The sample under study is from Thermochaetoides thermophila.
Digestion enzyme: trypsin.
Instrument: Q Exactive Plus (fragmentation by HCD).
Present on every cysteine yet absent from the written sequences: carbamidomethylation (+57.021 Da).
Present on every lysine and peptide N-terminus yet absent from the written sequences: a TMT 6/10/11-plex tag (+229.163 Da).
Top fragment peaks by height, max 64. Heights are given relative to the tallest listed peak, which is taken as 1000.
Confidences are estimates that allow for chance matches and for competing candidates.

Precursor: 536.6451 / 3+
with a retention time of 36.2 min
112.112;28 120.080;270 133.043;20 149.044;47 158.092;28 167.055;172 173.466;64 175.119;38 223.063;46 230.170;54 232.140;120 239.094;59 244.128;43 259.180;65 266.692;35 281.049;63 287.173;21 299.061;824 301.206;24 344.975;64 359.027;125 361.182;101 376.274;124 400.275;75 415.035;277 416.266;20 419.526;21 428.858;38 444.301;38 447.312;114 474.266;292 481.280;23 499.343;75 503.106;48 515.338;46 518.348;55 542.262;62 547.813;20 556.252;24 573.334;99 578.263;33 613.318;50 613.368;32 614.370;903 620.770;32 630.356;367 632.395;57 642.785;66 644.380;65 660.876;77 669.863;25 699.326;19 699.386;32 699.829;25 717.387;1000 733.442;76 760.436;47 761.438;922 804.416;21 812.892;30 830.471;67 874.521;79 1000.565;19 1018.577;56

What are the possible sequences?
- TIEITSSDGVK: 90%

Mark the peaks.
717.39 [y5-NH3], 630.36 [y4-NH3], 376.27 [y1], 573.33 [b3], 874.52 [b6], 1018.58 [y8-NH3], 230.17 [intact tag], 515.34 [y3-NH3], 444.30 [b2], 266.69 [y3²⁺], 804.42 [y6-NH3]

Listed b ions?
b2, b3 and b6.